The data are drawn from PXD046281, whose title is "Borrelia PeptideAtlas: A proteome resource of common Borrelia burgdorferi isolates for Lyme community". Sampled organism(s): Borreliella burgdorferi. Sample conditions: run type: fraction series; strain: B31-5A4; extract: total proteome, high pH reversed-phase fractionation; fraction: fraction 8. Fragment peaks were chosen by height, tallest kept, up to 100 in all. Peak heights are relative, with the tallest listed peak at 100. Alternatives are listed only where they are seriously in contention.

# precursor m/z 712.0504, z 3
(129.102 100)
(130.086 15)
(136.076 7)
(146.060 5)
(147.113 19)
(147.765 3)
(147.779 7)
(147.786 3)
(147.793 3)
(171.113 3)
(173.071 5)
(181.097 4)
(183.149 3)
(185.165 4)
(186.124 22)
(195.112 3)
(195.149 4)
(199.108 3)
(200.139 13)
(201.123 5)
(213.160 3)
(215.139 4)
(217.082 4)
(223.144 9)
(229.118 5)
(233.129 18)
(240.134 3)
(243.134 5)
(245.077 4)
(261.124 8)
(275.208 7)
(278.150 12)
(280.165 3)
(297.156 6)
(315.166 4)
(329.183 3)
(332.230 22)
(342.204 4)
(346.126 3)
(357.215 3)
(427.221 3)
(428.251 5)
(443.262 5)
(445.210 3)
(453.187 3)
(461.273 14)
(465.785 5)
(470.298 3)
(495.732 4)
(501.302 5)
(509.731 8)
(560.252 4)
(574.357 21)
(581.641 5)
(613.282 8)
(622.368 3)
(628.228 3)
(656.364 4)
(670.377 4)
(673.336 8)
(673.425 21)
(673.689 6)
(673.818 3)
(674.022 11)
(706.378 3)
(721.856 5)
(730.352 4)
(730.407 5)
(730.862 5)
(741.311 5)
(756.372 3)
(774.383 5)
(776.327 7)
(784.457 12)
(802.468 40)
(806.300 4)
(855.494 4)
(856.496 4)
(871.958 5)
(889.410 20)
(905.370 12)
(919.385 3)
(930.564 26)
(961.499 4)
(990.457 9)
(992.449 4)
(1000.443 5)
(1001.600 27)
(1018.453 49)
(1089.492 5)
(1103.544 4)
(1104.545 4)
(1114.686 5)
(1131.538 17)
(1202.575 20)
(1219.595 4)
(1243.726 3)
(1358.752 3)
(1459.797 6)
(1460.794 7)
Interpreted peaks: 147.113 y1 +K, 275.208 y2 +K, 332.230 y3 +G, 461.273 y4 +E, 574.357 y5 +L, 673.425 y6 +V, 802.468 y7 +E, 930.564 y8 +K, 465.785 y8++, 1001.600 y9 +A, 501.302 y9++, 1114.686 y10 +I, 1243.726 y11 +E, 622.368 y11++, 1358.752 y12 +D, 1459.797 y13 +T, 730.407 y13++, 961.499 y16++ +PYW(+15.99), 213.160 b2 +VI, 129.102 y1-H2O, 130.086 y1-NH3, 443.262 y4-H2O, 784.457 y7-H2O, 195.149 b2-H2O, 185.165 a2, 706.378 parent-NH3+++, 297.156 internal EGK-H2O, 315.166 internal EGK, 329.183 internal AKE, 342.204 internal EVL, 346.126 internal TDE, 357.215 internal KEV, 428.251 internal AKEV, 470.298 internal KEVL, 136.076 immonium Y, 1460.794 y13 isotope
Sequences that fit:
1. VIPYW(+15.99)TDEIAKEVLEGKK, 99%
Mods: oxidation on W5
Molecular formula: C99H156N22O30
Precursor mass error: -3.0 ppm
Backbone bonds with an ion: 14 of 17